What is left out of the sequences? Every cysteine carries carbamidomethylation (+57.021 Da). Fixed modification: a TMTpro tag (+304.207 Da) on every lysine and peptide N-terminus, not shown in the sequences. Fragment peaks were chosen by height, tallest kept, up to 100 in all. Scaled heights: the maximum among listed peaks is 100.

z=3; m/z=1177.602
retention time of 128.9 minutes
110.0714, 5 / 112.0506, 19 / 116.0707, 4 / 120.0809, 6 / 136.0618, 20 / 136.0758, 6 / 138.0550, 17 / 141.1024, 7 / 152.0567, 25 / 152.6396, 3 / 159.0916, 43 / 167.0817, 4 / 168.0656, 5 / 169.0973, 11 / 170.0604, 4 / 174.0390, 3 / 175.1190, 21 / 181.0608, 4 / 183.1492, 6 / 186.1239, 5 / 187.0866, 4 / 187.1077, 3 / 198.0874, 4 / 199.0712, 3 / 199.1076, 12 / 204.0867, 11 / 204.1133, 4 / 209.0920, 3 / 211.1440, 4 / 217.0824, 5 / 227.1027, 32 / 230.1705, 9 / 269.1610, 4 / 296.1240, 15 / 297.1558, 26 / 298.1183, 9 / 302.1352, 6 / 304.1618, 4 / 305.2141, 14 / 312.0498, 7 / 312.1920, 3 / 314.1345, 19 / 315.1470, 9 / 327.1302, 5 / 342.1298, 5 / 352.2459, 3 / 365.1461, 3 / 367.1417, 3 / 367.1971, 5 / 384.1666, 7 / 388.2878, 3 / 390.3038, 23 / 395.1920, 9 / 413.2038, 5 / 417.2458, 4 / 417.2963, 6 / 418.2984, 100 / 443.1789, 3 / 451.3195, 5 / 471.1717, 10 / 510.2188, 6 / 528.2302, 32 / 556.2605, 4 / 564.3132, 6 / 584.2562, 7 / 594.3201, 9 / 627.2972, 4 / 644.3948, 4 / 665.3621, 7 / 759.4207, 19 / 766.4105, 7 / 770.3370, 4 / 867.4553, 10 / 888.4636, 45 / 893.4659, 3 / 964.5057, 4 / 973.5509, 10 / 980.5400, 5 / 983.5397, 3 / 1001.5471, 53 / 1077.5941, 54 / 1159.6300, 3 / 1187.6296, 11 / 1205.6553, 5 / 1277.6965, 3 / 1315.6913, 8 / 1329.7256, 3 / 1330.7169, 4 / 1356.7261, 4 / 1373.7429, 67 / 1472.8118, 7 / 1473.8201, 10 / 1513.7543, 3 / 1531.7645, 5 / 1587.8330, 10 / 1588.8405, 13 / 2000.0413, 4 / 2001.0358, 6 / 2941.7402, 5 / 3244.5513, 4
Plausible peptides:
* IPEDEIWQSEPESVDVPAQPITTTFLER | 0.99
Mods: only the fixed ones; Share of listed intensity explained: 76%; Bonds covered: 21 of 27; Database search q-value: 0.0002; From protein: Amine oxidase [flavin-containing] B (MAOB, P27338); Position in protein: 457-484; Taxon: Homo sapiens; Measured neutral mass: 3529.784 Da
Labelled peaks: 175.1190 (y1), 304.1618 (y2), 417.2458 (y3), 564.3132 (y4), 665.3621 (y5), 766.4105 (y6), 867.4553 (y7), 980.5400 (y8), 1077.5941 (y9), 1205.6553 (y10), 1373.7429 (y12), 1472.8118 (y13), 1587.8330 (y14), 2000.0413 (y18), 418.2984 (b1), 644.3948 (b3), 759.4207 (b4), 888.4636 (b5), 1001.5471 (b6), 1187.6296 (b7), 1315.6913 (b8), 1531.7645 (b10), 594.3201 (y10-18^2), 1356.7261 (y12-17), 983.5397 (b6-18), 1513.7543 (b10-18), 390.3038 (a1), 973.5509 (a6), 1159.6300 (a7), 141.1024 (int(PA-28)), 169.0973 (int(PA)), 183.1492 (int(PI-28)), 187.1077 (int(SV)), 199.0712 (int(SE-18)), 199.1076 (int(PE-28)), 209.0920 (int(PE-18)), 211.1440 (int(PI)), 217.0824 (int(SE)), 227.1027 (int(PE)), 296.1240 (int(SEP-18)), 297.1558 (int(PAQ)), 302.1352 (int(SVD)), 312.1920 (int(PIT)), 314.1345 (int(SEP)), 315.1470 (int(WQ)), 342.1298 (int(PED)), 413.2038 (int(PESV)), 443.1789 (int(SEPE)), 471.1717 (int(PEDE)), 528.2302 (int(PESVD)), 584.2562 (int(PEDEI)), 627.2972 (int(PESVDV)), 770.3370 (int(PEDEIW)), 120.0809 (immonium F), 159.0916 (immonium W), 305.2141 (intact tag), 1473.8201 (y13 13C), 1588.8405 (y14 13C), 2001.0358 (y18 13C)

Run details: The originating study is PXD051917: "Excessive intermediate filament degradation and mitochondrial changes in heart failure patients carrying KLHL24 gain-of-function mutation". Derived from Homo sapiens. The peptides result from digestion with trypsin. Spectra were acquired by HCD fragmentation; the instrument was Orbitrap Exploris 480.